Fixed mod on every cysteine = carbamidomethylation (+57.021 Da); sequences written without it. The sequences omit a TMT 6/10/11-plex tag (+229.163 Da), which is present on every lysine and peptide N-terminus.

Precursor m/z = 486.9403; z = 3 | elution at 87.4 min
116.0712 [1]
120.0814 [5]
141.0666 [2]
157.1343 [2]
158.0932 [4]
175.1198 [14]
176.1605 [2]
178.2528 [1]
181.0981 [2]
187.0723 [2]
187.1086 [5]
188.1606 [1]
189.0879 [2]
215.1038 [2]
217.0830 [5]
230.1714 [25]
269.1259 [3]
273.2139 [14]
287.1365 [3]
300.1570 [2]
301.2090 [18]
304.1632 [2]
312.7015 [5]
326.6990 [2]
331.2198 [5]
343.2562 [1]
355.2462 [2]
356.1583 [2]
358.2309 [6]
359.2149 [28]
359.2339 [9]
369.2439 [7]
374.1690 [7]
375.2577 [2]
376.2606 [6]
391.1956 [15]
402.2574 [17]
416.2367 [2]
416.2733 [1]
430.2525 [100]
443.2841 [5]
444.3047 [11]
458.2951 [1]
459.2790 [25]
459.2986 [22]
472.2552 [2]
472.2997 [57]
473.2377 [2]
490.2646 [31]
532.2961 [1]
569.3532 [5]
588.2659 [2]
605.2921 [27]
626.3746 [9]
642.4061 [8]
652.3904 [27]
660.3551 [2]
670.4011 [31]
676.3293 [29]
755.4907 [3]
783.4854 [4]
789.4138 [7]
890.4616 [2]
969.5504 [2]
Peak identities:
ion	m/z
y1 +R	175.1198
y2 +E	304.1632
y3 +S	391.1956
y4 +V	490.2646
y5 +D	605.2921
y6 +A	676.3293
y7 +L	789.4138
y8 +T	890.4616
b1 +E	359.2149
b2 +L	472.2997
b3 +P	569.3532
b4 +T	670.4011
b5 +L	783.4854
b7 +AD	969.5504
y1-NH3	158.0932
y2-NH3	287.1365
y3-NH3	374.1690
y4-H2O	472.2552
y4-NH3	473.2377
y5-NH3	588.2659
b4-H2O	652.3904
a1	331.2198
a2	444.3047
a4	642.4061
a5	755.4907
AD internal	187.0723
VS internal	187.1086
SE-CO internal	189.0879
DV internal	215.1038
SE internal	217.0830
LAD internal	300.1570
intact tag	230.1714
Top candidate: ELPTLADVSER
Confidence in the match: 99%
Also possible: nothing close
Modified residues: only the fixed ones | Monoisotopic mass: 1457.7929 Da | Bonds covered: 10 of 10 | Source protein: ATP-dependent RNA helicase CshA (Dhaf_3118, B8G080) | Location: 373-383 | Precursor neutral mass: 1457.799 Da | Stretches of unproven order: none

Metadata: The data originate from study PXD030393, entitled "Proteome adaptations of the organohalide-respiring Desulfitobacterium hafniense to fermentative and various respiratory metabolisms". The origin of the sample is Desulfitobacterium hafniense DCB-2. Enzyme used for proteolysis: trypsin. Mass spectrometer: Orbitrap Fusion Lumos. Fragmentation method: HCD.